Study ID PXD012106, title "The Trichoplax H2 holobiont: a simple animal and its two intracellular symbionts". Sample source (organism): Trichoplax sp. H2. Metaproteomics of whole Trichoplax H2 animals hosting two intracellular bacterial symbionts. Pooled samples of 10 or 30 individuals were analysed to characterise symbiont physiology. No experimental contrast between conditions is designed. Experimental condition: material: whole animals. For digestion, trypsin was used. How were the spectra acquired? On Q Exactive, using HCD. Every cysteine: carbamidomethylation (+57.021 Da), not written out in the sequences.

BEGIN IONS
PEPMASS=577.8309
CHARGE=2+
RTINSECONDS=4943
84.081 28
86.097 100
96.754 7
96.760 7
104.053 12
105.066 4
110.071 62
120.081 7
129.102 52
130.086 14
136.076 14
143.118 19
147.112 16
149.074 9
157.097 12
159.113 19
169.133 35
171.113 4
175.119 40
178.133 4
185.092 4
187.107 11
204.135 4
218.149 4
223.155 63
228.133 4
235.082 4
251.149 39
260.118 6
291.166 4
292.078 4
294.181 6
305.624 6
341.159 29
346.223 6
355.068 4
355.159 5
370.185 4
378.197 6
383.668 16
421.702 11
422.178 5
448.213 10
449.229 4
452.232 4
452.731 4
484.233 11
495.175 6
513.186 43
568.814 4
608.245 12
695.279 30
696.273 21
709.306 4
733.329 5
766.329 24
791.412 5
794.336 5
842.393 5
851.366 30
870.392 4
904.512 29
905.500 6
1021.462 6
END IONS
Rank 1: HILTQLASSGK [99%]
PTMs: none | Precursor mass error: +1.5 ppm | Share of listed intensity explained: 46% | Bond coverage: 7 of 10 | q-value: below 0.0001 | From protein: Uncharacterized protein (TRIADDRAFT_22620, B3RS02) | Position in protein: 229-239 | Precursor neutral mass: 1153.647 Da
Ions assigned: 86.097 (immonium L/I) | 223.155 (a2) | 110.071 (immonium H) | 129.102 (y1-H2O) | 251.149 (b2) | 904.512 (y9) | 84.081 (immonium K-NH3) | 147.112 (y1) | 130.086 (y1-NH3) | 187.107 (y2-NH3) | 346.223 (b3-H2O) | 378.197 (y4) | 791.412 (y8) | 568.814 (precursor-H2O 2+) | 291.166 (y3) | 204.135 (y2) | 449.229 (y5)